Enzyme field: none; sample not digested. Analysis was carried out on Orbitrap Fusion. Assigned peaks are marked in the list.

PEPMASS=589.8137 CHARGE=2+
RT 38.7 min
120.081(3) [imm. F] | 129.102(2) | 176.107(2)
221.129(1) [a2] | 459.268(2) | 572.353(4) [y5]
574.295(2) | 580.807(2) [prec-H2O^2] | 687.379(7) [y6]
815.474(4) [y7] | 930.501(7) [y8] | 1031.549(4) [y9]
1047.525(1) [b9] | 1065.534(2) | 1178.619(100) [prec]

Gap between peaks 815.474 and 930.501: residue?
The residue mass of aspartate (D) is 115.027, which matches the gap of 115.027.

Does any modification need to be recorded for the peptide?
None.

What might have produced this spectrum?
1. FTDKDANVRL: very high, 99%